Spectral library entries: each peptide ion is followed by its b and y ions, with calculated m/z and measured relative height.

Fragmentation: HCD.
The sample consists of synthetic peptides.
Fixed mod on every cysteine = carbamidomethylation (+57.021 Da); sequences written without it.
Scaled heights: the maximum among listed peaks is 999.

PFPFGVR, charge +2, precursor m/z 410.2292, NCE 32
175.119	100	y_1
245.128	120	b_2
288.169	180	y_5^2+
331.209	80	y_3
361.703	10	y_6^2+
478.277	170	y_4
575.330	999	y_5
722.398	90	y_6

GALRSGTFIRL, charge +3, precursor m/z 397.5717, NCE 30
129.066	120	b_2
132.102	40	y_1
274.681	50	y_4^2+
288.203	210	y_2
398.251	70	b_4
401.287	430	y_3
475.283	569	y_8^2+
485.283	20	b_5
531.825	999	y_9^2+
542.305	100	b_6
548.355	340	y_4
567.343	60	y_10^2+
643.352	90	b_7
649.403	30	y_5
706.425	20	y_6
793.457	50	y_7

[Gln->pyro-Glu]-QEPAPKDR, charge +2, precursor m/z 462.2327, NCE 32
175.119	230	y_1
241.082	70	b_2
258.150	300	y_4^2+
290.146	70	y_2
293.669	40	y_5^2+
338.135	330	b_3
342.195	699	y_6^2+
409.172	50	b_4
418.241	60	y_3
515.294	999	y_4
586.331	170	y_5
683.383	190	y_6
749.346	60	b_7

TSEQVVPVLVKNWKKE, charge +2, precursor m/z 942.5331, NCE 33
148.060	40	y_1
189.087	110	b_2
276.155	150	y_2
318.130	110	b_3
404.250	90	y_3
446.188	589	b_4
545.257	490	b_5
590.330	70	y_4
620.874	60	y_10^2+
644.325	120	b_6
670.408	30	y_11^2+
704.373	140	y_5
832.468	180	y_6
931.536	80	y_7
1044.620	100	y_8
1143.688	30	y_9
1240.741	999	y_10
1339.810	240	y_11
1438.878	60	y_12

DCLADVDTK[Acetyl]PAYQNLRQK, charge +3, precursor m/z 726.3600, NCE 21
276.065	280	b_2
389.149	160	b_3
460.186	90	b_4
559.309	40	y_9^2+
575.213	40	b_5
644.362	20	y_10^2+
674.281	30	b_6
694.886	60	y_11^2+
752.399	290	y_12^2+
801.934	220	y_13^2+
859.447	609	y_14^2+
894.966	999	y_15^2+
951.508	669	y_16^2+
1117.611	30	y_9

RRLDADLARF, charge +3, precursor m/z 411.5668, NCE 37
157.108	120	b_2^2+
166.086	80	y_1
213.650	30	b_3^2+
271.164	789	b_4^2+
306.682	30	b_5^2+
313.210	30	b_2
322.187	40	y_2
364.196	999	b_6^2+
393.224	230	y_3
420.738	160	b_7^2+
426.294	10	b_3
456.257	130	b_8^2+
506.309	340	y_4
541.320	10	b_4
612.358	10	b_5
621.336	150	y_5
692.373	160	y_6
727.385	20	b_6
807.400	30	y_7
920.484	10	y_8